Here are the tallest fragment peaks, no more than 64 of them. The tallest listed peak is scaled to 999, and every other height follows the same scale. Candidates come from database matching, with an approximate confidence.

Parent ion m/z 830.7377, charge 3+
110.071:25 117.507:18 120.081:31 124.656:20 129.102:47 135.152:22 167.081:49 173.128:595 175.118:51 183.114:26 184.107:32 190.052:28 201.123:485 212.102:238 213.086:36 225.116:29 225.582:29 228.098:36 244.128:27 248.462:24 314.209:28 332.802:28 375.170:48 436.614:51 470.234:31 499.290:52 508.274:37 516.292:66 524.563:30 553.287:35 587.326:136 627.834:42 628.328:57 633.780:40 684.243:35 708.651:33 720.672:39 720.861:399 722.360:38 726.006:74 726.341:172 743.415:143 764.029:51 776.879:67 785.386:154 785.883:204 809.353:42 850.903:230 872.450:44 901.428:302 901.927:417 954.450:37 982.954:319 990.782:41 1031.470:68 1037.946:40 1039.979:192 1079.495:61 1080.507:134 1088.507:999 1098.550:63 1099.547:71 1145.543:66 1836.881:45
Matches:
#1 SLLPNYTMEGERPEEGVAGGLNR as its M+1 isotope, 90%
Elemental formula: C105H169N31O37S | Theoretical neutral mass: 2488.2016 Da | Intensity explained: 79% | From protein: Ribosome quality control complex subunit TCF25 (TCF25, Q9BQ70) | Protein positions: 616-638 | Observed mass: 2489.191 Da (M+1 peak) | Stretches of unproven order: S1-L2, G10-E11, P13-E14, G16-V17, G19-N22
Annotation:
1088.51	y20(2+)
173.13	a2
201.12	b2
901.93	y17(2+)+i
720.86	y14(2+)
982.95	y18(2+)
901.43	y17(2+)
212.10	internal PN
850.90	y16(2+)
785.88	y15(2+)+i
1039.98	y19(2+)
726.34	y20(3+)+i
785.39	y15(2+)
743.42	y8
587.33	y6
726.01	y20(3+)
1099.55	y11+i
776.88	y15-17(2+)
516.29	y5
1098.55	y11
1079.50	y20-18(2+)
175.12	y1
872.45	y9
627.83	y12(2+)
508.27	b5-17
184.11	internal PN-28
314.21	b3
183.11	b2-18

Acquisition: Sample source (organism): Homo sapiens. The digestion used trypsin. Note that fragmentation was by HCD.